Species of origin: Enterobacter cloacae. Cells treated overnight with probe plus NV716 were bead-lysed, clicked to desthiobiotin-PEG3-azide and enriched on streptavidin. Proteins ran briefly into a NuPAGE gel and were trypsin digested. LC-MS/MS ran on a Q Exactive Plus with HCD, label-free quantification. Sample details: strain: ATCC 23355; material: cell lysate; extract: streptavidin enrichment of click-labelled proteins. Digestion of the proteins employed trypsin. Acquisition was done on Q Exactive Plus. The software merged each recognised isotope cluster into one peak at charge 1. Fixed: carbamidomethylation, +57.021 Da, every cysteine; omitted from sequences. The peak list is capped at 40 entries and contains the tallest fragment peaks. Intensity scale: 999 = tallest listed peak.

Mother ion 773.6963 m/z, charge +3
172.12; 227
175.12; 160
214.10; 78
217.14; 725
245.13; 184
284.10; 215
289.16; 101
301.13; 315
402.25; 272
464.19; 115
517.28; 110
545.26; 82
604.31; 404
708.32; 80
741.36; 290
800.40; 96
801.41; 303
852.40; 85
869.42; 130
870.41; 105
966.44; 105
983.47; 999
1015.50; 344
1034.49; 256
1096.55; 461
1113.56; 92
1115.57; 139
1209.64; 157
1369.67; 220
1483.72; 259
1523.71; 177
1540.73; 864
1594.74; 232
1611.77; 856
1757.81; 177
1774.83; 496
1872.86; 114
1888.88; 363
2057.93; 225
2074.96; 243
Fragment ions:
m/z 175.12: y1
m/z 217.14: a2
m/z 245.13: b2
m/z 289.16: y2
m/z 301.13: internal WN
m/z 402.25: y3
m/z 464.19: internal WNY
m/z 517.28: y4
m/z 545.26: b4
m/z 604.31: y5
m/z 708.32: b5
m/z 741.36: y6
m/z 852.40: y7-NH3
m/z 869.42: y7
m/z 966.44: y8-NH3
m/z 983.47: y8
m/z 1096.55: y9
m/z 1209.64: y10
m/z 1369.67: y11
m/z 1483.72: y12
m/z 1523.71: y13-NH3
m/z 1540.73: y13
m/z 1594.74: y14-NH3
m/z 1611.77: y14
m/z 1757.81: y15-NH3
m/z 1774.83: y15
m/z 1888.88: y16
m/z 2057.93: y17-NH3
m/z 2074.96: y17
Top candidate: MIWNYAGNCLINQHSDINR, confident, 99%
Modified residues: only the fixed ones; Chemical formula: C99H151N31O30S2; Error: -0.6 ppm; Backbone bonds with an ion: 17 of 18; Source protein: Dimethylsulfoxide reductase subunit A (dmsA, A0A7H8UIQ9); Neutral mass: 2318.067 Da; Stretches of unproven order: M1-I2